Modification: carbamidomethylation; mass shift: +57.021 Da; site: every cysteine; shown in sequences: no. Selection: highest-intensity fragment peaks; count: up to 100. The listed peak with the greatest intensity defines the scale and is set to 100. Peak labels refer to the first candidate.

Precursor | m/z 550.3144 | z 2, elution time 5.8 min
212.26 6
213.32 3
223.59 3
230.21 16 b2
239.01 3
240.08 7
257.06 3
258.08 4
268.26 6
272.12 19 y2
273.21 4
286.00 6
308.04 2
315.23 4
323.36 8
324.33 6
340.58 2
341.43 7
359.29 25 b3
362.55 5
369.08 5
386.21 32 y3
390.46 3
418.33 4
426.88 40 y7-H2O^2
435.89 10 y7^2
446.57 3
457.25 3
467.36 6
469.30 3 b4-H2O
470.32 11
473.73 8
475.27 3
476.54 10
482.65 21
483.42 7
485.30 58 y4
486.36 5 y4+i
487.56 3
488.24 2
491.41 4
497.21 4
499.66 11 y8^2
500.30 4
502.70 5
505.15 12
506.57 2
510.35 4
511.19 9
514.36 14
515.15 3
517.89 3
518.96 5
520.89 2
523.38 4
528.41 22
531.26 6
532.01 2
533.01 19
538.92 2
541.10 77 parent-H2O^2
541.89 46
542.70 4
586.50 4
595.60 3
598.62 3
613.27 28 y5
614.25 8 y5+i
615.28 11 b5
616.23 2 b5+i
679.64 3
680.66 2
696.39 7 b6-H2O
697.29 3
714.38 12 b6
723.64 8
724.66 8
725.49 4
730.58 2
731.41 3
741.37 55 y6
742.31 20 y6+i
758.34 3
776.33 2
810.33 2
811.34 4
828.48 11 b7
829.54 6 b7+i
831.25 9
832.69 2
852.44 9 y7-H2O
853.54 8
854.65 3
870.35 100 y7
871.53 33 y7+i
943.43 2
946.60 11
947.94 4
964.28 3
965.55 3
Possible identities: {"TKEQKVNPR": "90%"}
Elemental formula: C46H82N16O15; Calculated monoisotopic mass: 1098.6146 Da; Precursor mass error: -0.3 ppm; Intensity explained: 58%; Precursor neutral mass: 1098.614 Da; Order taken from the database: P8-R9

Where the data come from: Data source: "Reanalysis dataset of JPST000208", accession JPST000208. The origin of the sample is Homo sapiens. Sample conditions: material: cultured cells; health: colorectal cancer; mixed cell lines: SW480 (non-metastatic) and SW620 (metastatic). The proteins were cleaved with trypsin. The data come from LTQ Orbitrap Velos. Fragment tolerance: 0.5 m/z.